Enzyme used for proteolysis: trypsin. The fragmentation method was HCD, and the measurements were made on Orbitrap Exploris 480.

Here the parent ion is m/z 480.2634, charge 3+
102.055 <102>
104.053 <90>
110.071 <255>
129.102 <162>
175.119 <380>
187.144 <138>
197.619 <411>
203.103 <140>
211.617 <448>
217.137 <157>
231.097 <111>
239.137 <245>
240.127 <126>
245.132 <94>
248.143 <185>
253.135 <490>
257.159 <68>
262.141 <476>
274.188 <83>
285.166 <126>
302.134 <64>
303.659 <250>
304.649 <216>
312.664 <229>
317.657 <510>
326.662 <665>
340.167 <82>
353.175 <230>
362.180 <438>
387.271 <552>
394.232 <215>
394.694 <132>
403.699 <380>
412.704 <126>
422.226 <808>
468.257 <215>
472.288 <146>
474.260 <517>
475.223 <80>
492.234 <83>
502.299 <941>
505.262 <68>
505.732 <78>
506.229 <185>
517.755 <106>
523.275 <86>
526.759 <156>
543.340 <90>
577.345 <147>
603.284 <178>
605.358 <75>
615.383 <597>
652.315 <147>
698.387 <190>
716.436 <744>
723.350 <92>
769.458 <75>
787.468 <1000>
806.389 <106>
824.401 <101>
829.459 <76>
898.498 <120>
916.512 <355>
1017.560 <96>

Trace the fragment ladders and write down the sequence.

Precursor m/z 480.2634 at 3+ works out to 1437.768 Da neutral mass.

We read the y series from the C-terminus, starting from water plus a proton (19.018):
y1 175.119: +156.101 = R
y2 274.188: +99.069 = V
y3 387.271: +113.083 = L/I
y4 502.299: +115.028 = D
y5 615.383: +113.084 = L/I
y6 716.436: +101.053 = T
y7 787.468: +71.032 = A
y8 916.512: +129.044 = E
y9 1017.560: +101.048 = T
Delta (MH+ - last y): 421.22 = an open gap

b ions, from the N-terminus, starting at a proton (1.007):
b? 285.166: +284.159 = possibly Q + R
b? 422.226: +137.060 = H
b? 523.275: +101.049 = T
b? 652.315: +129.040 = E
b? 723.350: +71.035 = A
b? 824.401: +101.051 = T

Putting the steps together: [284.159 Da]HTEATLDLVR. This is not a full sequence. L is written for L/I.

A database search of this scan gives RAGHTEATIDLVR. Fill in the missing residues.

RAG weighs 284.160, for the gap of 284.159.
Total: 1437.769 Da calculated, 1437.768 Da from the precursor.

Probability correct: 99%
Peak annotations: E immonium = 102.055 | H immonium = 110.071 | y1 = 175.119 | b4-NH3^2 = 203.103 | b4^2 = 211.617 | internal TE = 231.097 | b5-H2O^2 = 253.135 | y2-NH3 = 257.159 | b5^2 = 262.141 | y2 = 274.188 | b3 = 285.166 | internal TEA = 302.134 | b6-H2O^2 = 317.657 | b6^2 = 326.662 | b7-H2O^2 = 353.175 | b7^2 = 362.180 | y3 = 387.271 | a4 = 394.232 | b8-H2O^2 = 403.699 | b8^2 = 412.704 | b4 = 422.226 | precursor-H2O^3 = 474.260 | y4 = 502.299 | b5-H2O = 505.262 | b10-H2O^2 = 517.755 | b5 = 523.275 | b10^2 = 526.759 | y5 = 615.383 | b6 = 652.315 | y6 = 716.436 | b7 = 723.350 | y7-H2O = 769.458 | y7 = 787.468 | b8-H2O = 806.389 | b8 = 824.401 | y8-H2O = 898.498 | y8 = 916.512 | y9 = 1017.560